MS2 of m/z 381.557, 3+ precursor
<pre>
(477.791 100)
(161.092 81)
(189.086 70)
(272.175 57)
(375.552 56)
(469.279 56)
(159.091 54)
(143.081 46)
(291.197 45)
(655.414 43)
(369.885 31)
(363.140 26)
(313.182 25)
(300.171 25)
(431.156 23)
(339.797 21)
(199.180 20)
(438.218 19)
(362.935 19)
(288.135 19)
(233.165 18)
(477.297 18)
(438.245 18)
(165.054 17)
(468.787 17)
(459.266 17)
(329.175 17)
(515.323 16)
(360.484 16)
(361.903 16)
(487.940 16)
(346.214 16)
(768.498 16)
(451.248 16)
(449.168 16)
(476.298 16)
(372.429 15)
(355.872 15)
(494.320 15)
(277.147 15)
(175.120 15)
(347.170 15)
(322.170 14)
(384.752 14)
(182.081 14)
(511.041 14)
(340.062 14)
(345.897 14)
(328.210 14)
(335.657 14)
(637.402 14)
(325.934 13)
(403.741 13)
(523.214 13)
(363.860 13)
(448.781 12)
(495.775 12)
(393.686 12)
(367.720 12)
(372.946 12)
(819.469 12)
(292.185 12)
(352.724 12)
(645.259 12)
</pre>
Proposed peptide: STWLILHHK[+8.0142]
Probability correct: 0.90
Molecular formula: C48[13C]6H83N13[15N]2O12; Bonds covered: 4 of 8; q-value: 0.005; From protein: Cytochrome b5 (CYB5A, P00167); Taxon: Homo sapiens; Measured neutral mass: 1141.649 Da; Residues whose order the peaks leave open: S1-T2, I5-H7, H8-K9
Fragment ions:
477.791 y7^2
161.092 a2
189.086 b2
375.552 precursor-H2O^3
469.279 y7-NH3^2
159.091 immonium W
655.414 y5
768.498 y6
347.170 a3
384.752 y6^2
328.210 y5^2
292.185 y2

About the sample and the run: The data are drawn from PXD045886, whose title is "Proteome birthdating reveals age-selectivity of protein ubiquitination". Organism(s): Homo sapiens. Cell lysis in urea, trypsin or Lys-C digestion (S-Trap), optional Ke-GG antibody enrichment of ubiquitin remnant peptides or high-pH StageTip fractionation; nanoLC C18 120 min gradient on Orbitrap Fusion Lumos, DDA with 500K MS1 for NeuCode quantification. Protease used: trypsin. Fragmentation by HCD; spectra measured on Orbitrap Fusion Lumos.